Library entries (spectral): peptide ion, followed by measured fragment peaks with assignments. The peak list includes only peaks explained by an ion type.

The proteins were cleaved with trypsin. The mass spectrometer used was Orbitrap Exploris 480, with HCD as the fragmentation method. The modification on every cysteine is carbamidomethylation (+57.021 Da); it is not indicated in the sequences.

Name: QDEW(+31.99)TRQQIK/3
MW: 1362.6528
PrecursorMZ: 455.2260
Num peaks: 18
147.113 999 y1+
226.083 149 b2-H2O+
227.066 196 b2-NH3+
260.197 284 y2+
336.711 72 y5++
387.235 305 y6++
388.256 104 y3+
415.675 90 b6-H2O++
449.221 138 precursor-H2O+++
479.705 120 b7-H2O++
487.757 116 y7-NH3++
496.270 163 y7++
514.273 88 TRQQ internal
543.734 330 b8-H2O++
551.786 157 y8-H2O++
560.792 125 y8++
618.304 116 y9++
976.410 88 b7+
P(correct): 0.90

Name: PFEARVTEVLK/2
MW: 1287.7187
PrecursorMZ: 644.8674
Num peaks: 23
147.113 921 y1+
173.129 96 VT-CO internal
201.123 83 VT internal
217.134 285 a2+
242.186 61 y2-H2O+
245.129 172 b2+
260.197 356 y2+
359.266 64 y3+
374.171 40 b3+
401.216 46 b7++
456.733 90 b8-H2O++
465.738 428 b8++
515.272 115 b9++
601.309 68 b5+
902.474 138 a8+
915.563 81 y8+
930.467 999 b8+
1001.541 245 a9+
1029.537 648 b9+
1044.604 134 y9+
1114.626 290 a10+
1142.623 280 b10+
1191.675 153 y10+
P(correct): 0.99